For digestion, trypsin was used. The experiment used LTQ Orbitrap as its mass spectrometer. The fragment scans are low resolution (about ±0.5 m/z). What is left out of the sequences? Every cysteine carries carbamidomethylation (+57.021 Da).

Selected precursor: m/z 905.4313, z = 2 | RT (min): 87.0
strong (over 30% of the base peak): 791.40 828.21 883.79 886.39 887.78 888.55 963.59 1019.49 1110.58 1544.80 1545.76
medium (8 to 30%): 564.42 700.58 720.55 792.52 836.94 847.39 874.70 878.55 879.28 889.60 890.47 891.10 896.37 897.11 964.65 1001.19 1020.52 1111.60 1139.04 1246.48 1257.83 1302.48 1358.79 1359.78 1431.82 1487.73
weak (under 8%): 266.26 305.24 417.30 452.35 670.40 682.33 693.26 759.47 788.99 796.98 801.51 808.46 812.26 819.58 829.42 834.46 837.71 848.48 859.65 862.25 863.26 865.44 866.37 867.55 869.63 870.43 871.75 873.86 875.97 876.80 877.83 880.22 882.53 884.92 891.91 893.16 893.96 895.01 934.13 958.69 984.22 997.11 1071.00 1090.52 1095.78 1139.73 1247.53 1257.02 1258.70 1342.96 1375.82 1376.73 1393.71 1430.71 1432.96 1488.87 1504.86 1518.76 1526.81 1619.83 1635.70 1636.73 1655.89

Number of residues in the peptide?
Its length is 16 residues.

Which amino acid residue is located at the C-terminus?
Arginine [R].

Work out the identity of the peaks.
791.40 (y7), 1544.80 (y14), 1019.49 (b9), 886.39 (b8-H2O), 1545.76 (y14 M+1), 828.21 (y15-H2O++), 963.59 (y9), 1110.58 (y10), 1358.79 (y12), 792.52 (y7 M+1), 847.39 (b7), 564.42 (y4), 896.37 (prec-H2O++), 836.94 (y15++), 1111.60 (y10 M+1), 720.55 (y6), 1257.83 (y11), 1359.78 (y12 M+1), 1020.52 (b9 M+1), 1487.73 (y13), 1246.48 (b12), 964.65 (y9 M+1), 1258.70 (y11 M+1), 1635.70 (b15), 1526.81 (y14-H2O), 1636.73 (b15 M+1), 1090.52 (b10), 682.33 (b6-H2O), 1376.73 (b13-NH3), 1393.71 (b13), 266.26 (b2), 1247.53 (b12 M+1), 452.35 (b4), 1655.89 (y15-NH3), 1375.82 (b13-H2O), 848.48 (b7 M+1), 417.30 (y3), 305.24 (b3-H2O)

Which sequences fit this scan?
HQGETFFGDAGVFLER, very strong, 99%

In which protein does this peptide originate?
Urea amidolyase (DUR1,2, P32528), residues 816 to 831.

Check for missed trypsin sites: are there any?
None present.

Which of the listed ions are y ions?
y3, y4, y6, y7, y9, y10, y11, y12, y13, y14 and y15.